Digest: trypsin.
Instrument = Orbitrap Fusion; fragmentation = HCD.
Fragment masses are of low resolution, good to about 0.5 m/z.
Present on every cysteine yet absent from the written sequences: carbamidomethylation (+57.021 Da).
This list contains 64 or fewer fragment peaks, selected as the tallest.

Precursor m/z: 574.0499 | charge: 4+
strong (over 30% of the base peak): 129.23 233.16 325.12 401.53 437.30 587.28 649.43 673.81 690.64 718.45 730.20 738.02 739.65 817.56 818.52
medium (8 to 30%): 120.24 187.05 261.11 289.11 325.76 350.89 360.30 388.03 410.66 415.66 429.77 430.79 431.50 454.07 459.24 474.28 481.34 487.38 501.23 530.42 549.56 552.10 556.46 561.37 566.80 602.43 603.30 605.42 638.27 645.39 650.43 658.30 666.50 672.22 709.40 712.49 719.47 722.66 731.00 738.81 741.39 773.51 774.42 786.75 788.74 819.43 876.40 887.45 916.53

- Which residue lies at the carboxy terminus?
  Arginine, written R.

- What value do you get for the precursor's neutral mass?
  A neutral mass of 2292.170 Da follows from (m/z − 1.00728) × 4.

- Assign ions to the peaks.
  m/z 120.24: immonium F
m/z 129.23: a1
m/z 437.30: y3
m/z 474.28: b9++
m/z 605.42: b5
m/z 649.43: y5
m/z 650.43: y5 isotope
m/z 673.81: y12++
m/z 709.40: y13++
m/z 718.45: b6
m/z 719.47: b6 isotope
m/z 738.02: y14++
m/z 788.74: y15++
m/z 817.56: y7
m/z 916.53: y8

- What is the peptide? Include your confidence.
  RFEATLTGAAACKVPAPDYVR
P(correct): 0.99
Next best: -